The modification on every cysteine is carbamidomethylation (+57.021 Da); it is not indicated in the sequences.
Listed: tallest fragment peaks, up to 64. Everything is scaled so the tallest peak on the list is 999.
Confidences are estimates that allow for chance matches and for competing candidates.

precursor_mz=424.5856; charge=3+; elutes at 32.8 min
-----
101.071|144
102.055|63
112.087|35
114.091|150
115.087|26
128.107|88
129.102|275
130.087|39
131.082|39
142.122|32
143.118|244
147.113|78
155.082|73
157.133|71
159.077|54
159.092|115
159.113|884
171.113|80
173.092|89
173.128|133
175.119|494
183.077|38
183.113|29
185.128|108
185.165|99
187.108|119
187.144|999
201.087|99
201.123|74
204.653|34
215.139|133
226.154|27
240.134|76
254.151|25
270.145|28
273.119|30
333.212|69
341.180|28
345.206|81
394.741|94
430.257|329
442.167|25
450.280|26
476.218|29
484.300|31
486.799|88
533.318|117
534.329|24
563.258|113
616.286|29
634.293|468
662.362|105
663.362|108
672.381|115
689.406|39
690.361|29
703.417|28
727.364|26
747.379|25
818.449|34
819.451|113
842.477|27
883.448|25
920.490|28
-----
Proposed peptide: EAVIAVSTAVRR
Confidence in the match: confident
Also possible: none found
Precursor error: -0.6 ppm
Matched intensity: 22%
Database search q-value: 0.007
Protein: Chaperone protein ClpB (clpB, N0BHX2)
Location: 575-586
Observed mass: 1270.735 Da
Order not fixed by the main ion series: E1-A2, S7-R11
Interpreted peaks:
| m/z | ion |
|---|---|
| 175.119 | y1 |
| 689.406 | y6 |
| 345.206 | y6²⁺ |
| 394.741 | y7²⁺ |
| 430.257 | y8²⁺ |
| 486.799 | y9²⁺ |
| 201.087 | b2 |
| 484.300 | y4-NH3 |
| 672.381 | y6-NH3 |
| 183.077 | b2-H2O |
| 102.055 | a1 |
| 173.092 | a2 |
| 112.087 | R-NH3 immonium |

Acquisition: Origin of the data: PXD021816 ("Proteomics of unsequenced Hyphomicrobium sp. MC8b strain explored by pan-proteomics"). Origin (species): Hyphomicrobium sp. MC8b. Recorded for this sample: strain: MC8b; material: cells; medium: mineral minimal medium; time: exponential phase; genome: PRJEB40967. Protease used: trypsin. Measurements were performed with Q Exactive HF as the instrument.